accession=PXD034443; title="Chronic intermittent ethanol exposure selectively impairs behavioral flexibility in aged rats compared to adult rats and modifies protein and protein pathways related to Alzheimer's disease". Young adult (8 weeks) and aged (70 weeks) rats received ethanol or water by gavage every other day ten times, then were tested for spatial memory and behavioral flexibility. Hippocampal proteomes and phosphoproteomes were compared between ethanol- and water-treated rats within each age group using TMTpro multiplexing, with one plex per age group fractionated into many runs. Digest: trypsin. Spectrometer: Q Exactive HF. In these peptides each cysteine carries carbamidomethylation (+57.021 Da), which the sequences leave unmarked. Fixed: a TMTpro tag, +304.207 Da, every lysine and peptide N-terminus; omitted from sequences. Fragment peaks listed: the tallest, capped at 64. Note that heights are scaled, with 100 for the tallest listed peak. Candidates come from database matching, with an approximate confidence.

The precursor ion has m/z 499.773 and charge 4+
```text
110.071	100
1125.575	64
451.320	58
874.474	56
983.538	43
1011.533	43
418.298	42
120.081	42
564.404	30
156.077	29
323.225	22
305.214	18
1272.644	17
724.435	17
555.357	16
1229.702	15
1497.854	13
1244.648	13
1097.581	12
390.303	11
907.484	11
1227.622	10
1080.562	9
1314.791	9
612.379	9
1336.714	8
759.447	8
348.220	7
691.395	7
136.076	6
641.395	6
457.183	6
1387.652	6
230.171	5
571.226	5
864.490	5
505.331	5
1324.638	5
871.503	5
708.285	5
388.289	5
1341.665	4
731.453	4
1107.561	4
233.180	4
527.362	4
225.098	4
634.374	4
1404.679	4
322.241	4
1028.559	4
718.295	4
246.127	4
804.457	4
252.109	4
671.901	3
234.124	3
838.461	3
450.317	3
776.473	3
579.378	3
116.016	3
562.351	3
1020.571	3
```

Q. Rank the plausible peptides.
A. IHGFDHNFCLK
Conf.: 0.99

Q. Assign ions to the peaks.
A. y1 at 451.320; y2 at 564.404; y3 at 724.435; y4 at 871.503; b1 at 418.298; b2 at 555.357; b3 at 612.379; b4 at 759.447; b5 at 874.474; b6 at 1011.533; b7 at 1125.575; b8 at 1272.644; b7-H2O at 1107.561; a1 at 390.303; a2 at 527.362; a4 at 731.453; a6 at 983.538; a7 at 1097.581; a8 at 1244.648; internal-HN at 252.109; internal-HGFD at 457.183; Imm-H at 110.071; Imm-F at 120.081; intact tag at 305.214